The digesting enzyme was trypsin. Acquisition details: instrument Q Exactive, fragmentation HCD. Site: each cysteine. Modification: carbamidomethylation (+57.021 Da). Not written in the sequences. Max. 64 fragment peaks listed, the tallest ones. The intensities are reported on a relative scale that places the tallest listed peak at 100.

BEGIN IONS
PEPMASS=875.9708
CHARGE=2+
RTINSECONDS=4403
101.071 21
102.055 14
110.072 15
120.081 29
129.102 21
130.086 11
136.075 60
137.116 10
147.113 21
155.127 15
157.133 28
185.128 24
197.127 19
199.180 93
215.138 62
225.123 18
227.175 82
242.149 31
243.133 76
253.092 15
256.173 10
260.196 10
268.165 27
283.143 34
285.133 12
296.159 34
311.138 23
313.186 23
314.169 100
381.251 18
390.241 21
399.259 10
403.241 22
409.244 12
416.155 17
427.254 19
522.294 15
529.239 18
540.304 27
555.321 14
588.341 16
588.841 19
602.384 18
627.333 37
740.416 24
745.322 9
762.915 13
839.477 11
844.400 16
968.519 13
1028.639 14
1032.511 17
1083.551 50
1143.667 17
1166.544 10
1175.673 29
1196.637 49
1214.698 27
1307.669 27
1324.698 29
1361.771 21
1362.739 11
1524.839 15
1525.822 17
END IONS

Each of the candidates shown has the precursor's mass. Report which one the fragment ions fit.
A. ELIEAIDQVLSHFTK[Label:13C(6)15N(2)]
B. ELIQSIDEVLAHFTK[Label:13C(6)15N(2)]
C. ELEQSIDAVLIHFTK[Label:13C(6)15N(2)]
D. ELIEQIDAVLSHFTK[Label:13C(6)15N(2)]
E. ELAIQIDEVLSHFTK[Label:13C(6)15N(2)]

It's E: ELAIQIDEVLSHFTK[Label:13C(6)15N(2)].

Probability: 90%
Matched peaks:
155.127	y1+
256.173	y2+
403.241	y3+
540.304	y4+
627.333	y5+
740.416	y6+
839.477	y7+
968.519	y8+
1083.551	y9+
1196.637	y10+
1324.698	y11+
243.133	b2+
314.169	b3+
427.254	b4+
137.116	y1-H2O+
522.294	y4-H2O+
1307.669	y11-NH3+
225.123	b2-H2O+
296.159	b3-H2O+
409.244	b4-H2O+
102.055	a1+
215.138	a2+
399.259	a4+
157.133	internal-LA-CO
185.128	internal-LA
242.149	internal-IQ
285.133	internal-HF
313.186	internal-AIQ
101.071	imm Q
110.072	imm H
120.081	imm F